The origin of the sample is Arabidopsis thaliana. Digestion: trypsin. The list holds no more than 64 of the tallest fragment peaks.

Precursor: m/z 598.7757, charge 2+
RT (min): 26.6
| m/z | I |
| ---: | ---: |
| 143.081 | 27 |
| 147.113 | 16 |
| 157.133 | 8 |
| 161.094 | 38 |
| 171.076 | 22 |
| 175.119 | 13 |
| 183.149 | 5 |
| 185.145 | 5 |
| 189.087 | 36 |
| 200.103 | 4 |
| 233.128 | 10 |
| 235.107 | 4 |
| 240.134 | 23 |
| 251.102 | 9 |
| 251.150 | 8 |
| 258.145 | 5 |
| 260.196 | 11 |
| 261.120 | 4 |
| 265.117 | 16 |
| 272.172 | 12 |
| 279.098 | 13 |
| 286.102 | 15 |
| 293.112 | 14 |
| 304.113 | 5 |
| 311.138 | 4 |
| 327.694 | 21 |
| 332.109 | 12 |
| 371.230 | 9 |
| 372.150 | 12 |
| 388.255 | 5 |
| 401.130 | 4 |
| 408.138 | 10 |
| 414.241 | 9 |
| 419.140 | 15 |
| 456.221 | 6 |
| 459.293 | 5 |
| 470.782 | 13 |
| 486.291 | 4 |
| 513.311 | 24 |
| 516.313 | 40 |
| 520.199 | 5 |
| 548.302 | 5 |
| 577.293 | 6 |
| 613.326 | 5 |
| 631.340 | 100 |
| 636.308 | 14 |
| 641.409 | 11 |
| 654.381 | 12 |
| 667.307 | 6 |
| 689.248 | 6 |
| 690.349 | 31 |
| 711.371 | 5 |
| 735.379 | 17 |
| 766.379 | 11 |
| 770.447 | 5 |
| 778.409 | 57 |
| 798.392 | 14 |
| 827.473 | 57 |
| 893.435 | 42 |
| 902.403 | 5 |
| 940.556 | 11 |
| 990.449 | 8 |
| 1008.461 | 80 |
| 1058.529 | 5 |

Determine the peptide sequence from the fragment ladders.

Charge 2+ and m/z 598.7757 put the neutral mass of the precursor at 1195.537 Da.

y series | from C-terminus | start H2O + H+ (19.018):
y1 147.113: +128.095 = K
y2 260.196: +113.083 = L/I
y3 388.255: +128.059 = Q
y4 459.293: +71.038 = A
y5 516.313: +57.020 = G
y6 631.340: +115.027 = perhaps D
y7 778.409: +147.069 = F
y8 893.435: +115.026 = D
y9 1008.461: +115.026 = D
Delta (MH+ - last y): 188.08 = a gap that fits S + T (order open)

Reading from the N-terminal end, the b series starts at a proton (1.007):
b2 189.087: +188.080 = a gap that fits G + M, or S + T (order open)
b3 304.113: +115.026 = D
b4 419.140: +115.027 = D

Sequence with mass gaps: (188.080 Da)DDF(115.027 Da)GAQLK. Each L may be isoleucine.

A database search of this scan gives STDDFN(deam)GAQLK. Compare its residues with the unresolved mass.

ST accounts for the 188.080 gap (calc. 188.080).
N(deam) accounts for the 115.027 gap (calc. 115.027).
Total: 1195.536 Da calculated, 1195.537 Da from the precursor.

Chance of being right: 99%
Peak annotations: 147.113 -> y1; 161.094 -> a2; 171.076 -> b2-H2O; 189.087 -> b2; 200.103 -> internal AQ; 260.196 -> y2; 286.102 -> b3-H2O; 304.113 -> b3; 332.109 -> internal TDD; 371.230 -> y3-NH3; 372.150 -> internal N(deam)GAQ; 388.255 -> y3; 401.130 -> b4-H2O; 419.140 -> b4; 459.293 -> y4; 516.313 -> y5; 631.340 -> y6; 778.409 -> y7; 893.435 -> y8; 990.449 -> y9-H2O; 1008.461 -> y9